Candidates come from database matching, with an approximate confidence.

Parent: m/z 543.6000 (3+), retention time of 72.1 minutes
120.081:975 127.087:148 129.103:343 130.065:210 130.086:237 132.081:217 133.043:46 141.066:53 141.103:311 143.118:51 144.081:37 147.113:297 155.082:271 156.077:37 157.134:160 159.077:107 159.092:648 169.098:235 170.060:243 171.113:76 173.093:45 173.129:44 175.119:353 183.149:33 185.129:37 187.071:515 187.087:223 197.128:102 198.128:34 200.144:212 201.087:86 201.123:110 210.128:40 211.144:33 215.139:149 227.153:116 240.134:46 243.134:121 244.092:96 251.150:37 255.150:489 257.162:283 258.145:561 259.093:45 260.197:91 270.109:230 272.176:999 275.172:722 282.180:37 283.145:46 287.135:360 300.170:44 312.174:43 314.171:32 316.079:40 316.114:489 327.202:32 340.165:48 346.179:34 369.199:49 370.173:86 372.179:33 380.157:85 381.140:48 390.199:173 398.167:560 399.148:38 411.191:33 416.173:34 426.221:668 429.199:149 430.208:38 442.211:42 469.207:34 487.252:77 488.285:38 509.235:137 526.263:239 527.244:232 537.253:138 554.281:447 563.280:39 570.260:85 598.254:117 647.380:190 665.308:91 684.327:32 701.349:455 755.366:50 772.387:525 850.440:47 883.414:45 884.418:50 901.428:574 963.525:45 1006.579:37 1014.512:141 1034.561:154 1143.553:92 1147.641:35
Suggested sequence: WIGEEIEAFQGGHR
Match confidence: firm
Other candidates: -
Modifications: none
Formula: C73H105N21O22
Cleavages seen: 11 of 13
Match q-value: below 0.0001
Organism: Paracoccus denitrificans
Measured neutral mass: 1627.778 Da
Order taken from the database: W1-I2, G3-E4
Peak annotations: 272.176 is a2, 120.081 is immonium F, 426.221 is y4, 159.092 is immonium W, 901.428 is y8, 772.387 is y7, 316.114 is internal-GEE, 701.349 is y6, 554.281 is y5, 175.119 is y1, 429.199 is internal-IGEE, 1014.512 is y9, 537.253 is y5-NH3, 1143.553 is y10, 665.308 is y12^2+, 884.418 is y8-H2O isotope, 755.366 is y7-NH3, 369.199 is y3, 883.414 is y8-H2O, 300.170 is b2, 312.174 is y2, 442.211 is y8-H2O^2+, 563.280 is y10-H2O^2+, 372.179 is internal-EEI, 314.171 is internal-IEA, 684.327 is y6-NH3

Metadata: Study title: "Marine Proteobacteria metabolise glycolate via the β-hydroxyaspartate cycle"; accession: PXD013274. Sample: Paracoccus denitrificans PD1222. Experimental condition: strain: PD1222; material: cells; time: mid-exponential phase; extract: SDS lysate, tryptic peptides (SP3). The digest was prepared with trypsin. For these measurements the instrument was Q Exactive.